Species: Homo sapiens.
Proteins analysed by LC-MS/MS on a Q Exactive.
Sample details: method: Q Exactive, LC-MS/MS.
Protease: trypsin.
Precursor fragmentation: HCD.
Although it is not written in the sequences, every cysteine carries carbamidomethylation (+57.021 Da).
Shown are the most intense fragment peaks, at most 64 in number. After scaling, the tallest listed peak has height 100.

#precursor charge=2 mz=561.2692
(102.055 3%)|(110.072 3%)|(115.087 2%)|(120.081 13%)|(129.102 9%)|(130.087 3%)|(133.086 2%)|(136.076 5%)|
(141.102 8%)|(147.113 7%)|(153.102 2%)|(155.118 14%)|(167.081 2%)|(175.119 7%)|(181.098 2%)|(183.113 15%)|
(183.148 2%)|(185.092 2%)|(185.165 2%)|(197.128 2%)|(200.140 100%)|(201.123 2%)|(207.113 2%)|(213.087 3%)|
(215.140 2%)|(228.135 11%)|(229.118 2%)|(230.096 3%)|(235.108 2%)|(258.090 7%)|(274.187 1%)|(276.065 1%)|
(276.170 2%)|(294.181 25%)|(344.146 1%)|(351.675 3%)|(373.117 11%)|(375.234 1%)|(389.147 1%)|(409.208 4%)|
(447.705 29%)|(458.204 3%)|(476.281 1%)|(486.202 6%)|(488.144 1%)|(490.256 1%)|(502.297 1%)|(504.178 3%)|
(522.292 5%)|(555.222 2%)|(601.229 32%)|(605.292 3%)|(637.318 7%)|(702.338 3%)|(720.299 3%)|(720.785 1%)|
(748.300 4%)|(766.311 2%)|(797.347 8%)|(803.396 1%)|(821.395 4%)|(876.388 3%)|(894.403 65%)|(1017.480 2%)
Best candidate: NIPCDLDFK [99%]
Modifications: only the fixed ones | Theoretical neutral mass: 1120.5223 Da | Precursor error: +1.4 ppm | Matched intensity: 76% | Bonds covered: 7 of 8 | Precursor neutral mass: 1120.524 Da | Stretches of unproven order: N1-I2
Fragment ions: y_1 = 147.113, y_2 = 294.181, y_3 = 409.208, y_4 = 522.292, y_5 = 637.318, y_6 = 797.347, y_7 = 894.403, y_7^2+ = 447.705, b_2 = 228.135, y_1-18 = 129.102, y_1-17 = 130.087, y_2-18 = 276.170, y_7-18 = 876.388, a_2 = 200.140, internal-DL-28 = 201.123, internal-DL = 229.118, internal-PC-28 = 230.096, internal-PC = 258.090, internal-CD = 276.065, internal-DLD = 344.146, internal-PCD = 373.117, internal-CDL = 389.147, internal-IPCD = 486.202, internal-CDLD = 504.178, internal-PCDLD = 601.229, internal-PCDLDF = 748.300, imm F = 120.081